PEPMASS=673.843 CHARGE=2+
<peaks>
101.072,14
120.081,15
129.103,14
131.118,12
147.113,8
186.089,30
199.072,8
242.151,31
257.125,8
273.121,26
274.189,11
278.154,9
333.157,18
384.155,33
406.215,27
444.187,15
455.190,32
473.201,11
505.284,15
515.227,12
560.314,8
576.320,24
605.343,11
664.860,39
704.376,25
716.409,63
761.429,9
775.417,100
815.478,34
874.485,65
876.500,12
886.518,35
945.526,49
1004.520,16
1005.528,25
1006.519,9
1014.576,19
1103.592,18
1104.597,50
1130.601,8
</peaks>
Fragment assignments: immonium Q (101.072), y1-H2O (129.103), y1 (147.113), internal GQ (186.089), b2-H2O (199.072), internal AVA (242.151), internal GQA (257.125), internal SGQ (273.121), y2 (278.154), b4-H2O (384.155), y4 (406.215), b5-H2O (455.190), b5 (473.201), y5 (505.284), y6 (576.320), y7 (704.376), y8 (775.417), y9 (874.485), y10 (945.526), y12 (1130.601)
Call: ESGQAVAQAVGAMK
Certainty: 0.99
Mods: none
Elemental formula: C55H95N17O20S
Intensity explained: 55%
Cleavages seen: 10 of 13
Protein match: Methyl-accepting chemotaxis protein (C3Y92_08820, A0A4P6HJM6)
Residues: 478-491

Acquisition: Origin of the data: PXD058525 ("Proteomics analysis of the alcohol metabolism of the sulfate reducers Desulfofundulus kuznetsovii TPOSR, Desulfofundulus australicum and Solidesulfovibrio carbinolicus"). The sample: material: cells; genotype: wild type; treatment: electron donor: ethanol; dose: 20 mM; medium: sulfate basal medium with cobalt and vitamin B12; time: mid-exponential phase. The proteins were cleaved with trypsin. For these measurements the instrument was Orbitrap Exploris 480 and fragmentation was done by HCD.